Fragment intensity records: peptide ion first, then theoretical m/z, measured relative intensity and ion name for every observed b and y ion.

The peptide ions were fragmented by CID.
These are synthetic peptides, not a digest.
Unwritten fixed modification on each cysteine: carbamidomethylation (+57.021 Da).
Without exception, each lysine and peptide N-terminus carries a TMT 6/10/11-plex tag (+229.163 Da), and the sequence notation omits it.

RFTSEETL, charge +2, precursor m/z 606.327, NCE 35
233.15	6	y2
361.21	4	b4 2+
362.19	1	y3
386.27	6	b1
425.73	31	b5 2+
490.26	99	b6 2+
491.23	16	y4
533.34	10	b2
540.78	100	b7 2+
578.27	2	y5
634.39	2	b3
721.42	2	b4
826.38	1	y7
850.46	8	b5
979.50	16	b6
1080.55	3	b7

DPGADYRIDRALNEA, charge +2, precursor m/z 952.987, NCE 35
345.20	3	b1
610.82	10	y10 2+
673.36	5	y6
685.34	6	b5
780.89	100	y14 2+
908.46	3	b14 2+
1220.64	5	y10
1232.61	2	b9
1560.78	2	y14

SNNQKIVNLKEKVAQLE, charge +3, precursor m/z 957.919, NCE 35
431.25	7	b2
458.79	7	y6 2+
515.81	40	b5 2+
545.29	13	b3
559.31	7	y5
572.35	60	b6 2+
621.88	47	b7 2+
673.35	27	b4
678.90	73	b8 2+
701.94	13	y8 2+
735.45	27	b9 2+
758.48	40	y9 2+
815.50	60	y10 2+
865.03	100	y11 2+
914.07	87	b10 2+
916.57	80	y6
921.58	40	y12 2+
978.60	93	b11 2+
1030.60	33	b5
1045.61	47	y7
1100.21	33	y13 2+
1143.69	47	b6
1157.22	33	b12 2+
1164.24	40	y14 2+
1206.76	40	b13 2+
1221.26	13	y15 2+
1242.28	27	b14 2+
1242.76	67	b7
1278.28	20	y16 2+
1306.31	7	b15 2+
1356.80	87	b8
1362.85	7	b16 2+
1402.87	27	y8
1469.88	20	b9
1515.95	13	y9
1629.99	27	y10
1729.06	13	y11

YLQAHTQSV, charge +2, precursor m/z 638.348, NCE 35
333.18	3	y3
393.23	2	b1
421.74	17	b5 2+
434.22	6	y4
472.26	37	b6 2+
506.32	8	b2
536.29	84	b7 2+
571.28	75	y5
579.81	100	b8 2+
634.38	2	b3
705.41	21	b4
770.38	2	y7
842.47	36	b5
943.52	22	b6

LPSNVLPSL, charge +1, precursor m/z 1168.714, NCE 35
343.25	3	b1
527.34	1	b3
641.38	14	b4
740.45	42	b5
826.47	14	y8
853.53	100	b6
950.59	3	b7
1037.62	9	b8

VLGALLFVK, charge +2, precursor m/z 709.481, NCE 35
329.24	70	b1
376.28	100	y1
424.79	6	y5 2+
442.32	45	b2
460.31	9	y6 2+
475.34	28	y2
488.82	25	y7 2+
499.34	59	b3
545.37	12	y8 2+
570.38	37	b4
622.41	64	y3
683.47	89	b5
735.50	64	y4
796.55	41	b6
848.58	60	y5
919.62	16	y6
943.62	45	b7
976.64	62	y7
1042.69	39	b8
1089.72	100	y8